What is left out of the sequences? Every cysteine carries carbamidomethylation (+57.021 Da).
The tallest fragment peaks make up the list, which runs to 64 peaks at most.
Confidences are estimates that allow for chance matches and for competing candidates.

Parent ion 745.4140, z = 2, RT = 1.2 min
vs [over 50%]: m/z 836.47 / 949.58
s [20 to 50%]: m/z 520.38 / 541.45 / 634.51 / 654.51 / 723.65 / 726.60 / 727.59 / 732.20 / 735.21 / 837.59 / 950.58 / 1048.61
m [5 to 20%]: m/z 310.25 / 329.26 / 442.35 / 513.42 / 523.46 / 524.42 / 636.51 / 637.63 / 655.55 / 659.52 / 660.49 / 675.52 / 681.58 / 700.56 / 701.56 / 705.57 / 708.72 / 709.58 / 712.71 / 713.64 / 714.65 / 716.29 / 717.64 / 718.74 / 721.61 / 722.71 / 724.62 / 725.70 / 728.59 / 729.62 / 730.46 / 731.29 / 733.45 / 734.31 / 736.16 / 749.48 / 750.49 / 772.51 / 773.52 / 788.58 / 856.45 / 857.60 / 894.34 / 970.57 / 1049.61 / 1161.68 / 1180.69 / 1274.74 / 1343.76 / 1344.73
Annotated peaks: 310.25 (y2 +YK) | 520.38 (y4 +PL) | 634.51 (y5 +N) | 749.48 (y6 +D) | 836.47 (y7 +S) | 949.58 (y8 +L) | 1048.61 (y9 +V) | 1161.68 (y10 +L) | 1274.74 (y11 +L) | 329.26 (b3 +SQL) | 442.35 (b4 +L) | 541.45 (b5 +V) | 654.51 (b6 +L) | 856.45 (b8 +SD) | 970.57 (b9 +N) | 1180.69 (b11 +PL) | 1343.76 (b12 +Y) | 523.46 (b5-H2O) | 636.51 (b6-H2O) | 513.42 (a5) | 655.55 (b6 isotope) | 750.49 (y6 isotope) | 837.59 (y7 isotope) | 950.58 (y8 isotope) | 1344.73 (b12 isotope)
Possible sequences:
* SQLLVLSDNPLYK	confident
Modifications: none | Molecular formula: C68H112N16O21 | Monoisotopic mass: 1488.8188 Da | Precursor error: -3.6 ppm | Matched intensity: 54% | Bonds covered: 10 of 12 | Precursor neutral mass: 1488.813 Da

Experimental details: Proteins were proteolysed with trypsin. What were the spectra measured on? LTQ Orbitrap Velos. MS2 resolution: low (0.5 m/z tolerance).